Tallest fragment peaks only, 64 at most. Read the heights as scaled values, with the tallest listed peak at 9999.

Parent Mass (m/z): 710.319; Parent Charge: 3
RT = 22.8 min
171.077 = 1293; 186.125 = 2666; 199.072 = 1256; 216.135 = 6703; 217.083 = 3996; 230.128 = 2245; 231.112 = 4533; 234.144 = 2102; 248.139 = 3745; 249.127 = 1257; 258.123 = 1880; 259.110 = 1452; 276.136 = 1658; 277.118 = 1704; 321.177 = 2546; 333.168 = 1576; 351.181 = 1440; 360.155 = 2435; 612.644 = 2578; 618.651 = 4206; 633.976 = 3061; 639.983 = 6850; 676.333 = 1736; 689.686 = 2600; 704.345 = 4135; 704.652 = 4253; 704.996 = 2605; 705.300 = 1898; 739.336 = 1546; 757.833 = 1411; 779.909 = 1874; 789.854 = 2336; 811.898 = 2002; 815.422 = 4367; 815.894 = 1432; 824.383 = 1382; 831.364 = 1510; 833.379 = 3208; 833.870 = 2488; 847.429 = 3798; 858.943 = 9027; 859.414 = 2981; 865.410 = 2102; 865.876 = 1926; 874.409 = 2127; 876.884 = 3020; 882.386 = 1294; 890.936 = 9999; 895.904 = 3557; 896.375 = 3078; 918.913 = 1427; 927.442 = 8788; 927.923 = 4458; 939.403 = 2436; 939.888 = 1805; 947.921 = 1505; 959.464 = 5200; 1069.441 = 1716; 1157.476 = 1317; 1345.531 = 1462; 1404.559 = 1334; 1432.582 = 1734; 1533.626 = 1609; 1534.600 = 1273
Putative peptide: QFTSSTSYNRGDSTFESKS
Posterior probability: 90%
Chemical formula: C89H133N25O36 | Monoisotopic mass: 2127.9345 Da | Explained intensity: 28% | Cleavages seen: 7 of 18 | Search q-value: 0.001 | Protein: Fibrinogen alpha chain (FGA, P02671) | Taxon: Homo sapiens
Identified fragments: y2+ = 234.144; y3+ = 321.177; y14++ = 789.854; y15++ = 833.379; y16++ = 876.884; b2+ = 276.136; b7+ = 739.336; y2-H2O+ = 216.135; y8-H2O+ = 882.386; y9-H2O+ = 939.403; y17-NH3++ = 918.913; b2-H2O+ = 258.123; b2-NH3+ = 259.110; b3-NH3+ = 360.155; b14-H2O++ = 757.833; b15-H2O++ = 831.364; b16-NH3++ = 896.375; b17-NH3++ = 939.888; a2+ = 248.139; p-NH3+++ = 704.652

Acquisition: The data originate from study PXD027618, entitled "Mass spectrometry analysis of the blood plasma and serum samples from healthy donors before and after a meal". The sample was prepared from Homo sapiens. Sample details: material: blood serum; clinical group: healthy; extract: endogenous peptides (below 10 kDa ultrafiltrate, C18 desalted). Note that the peptides were measured with no protease digestion. The instrument used was Q Exactive HF.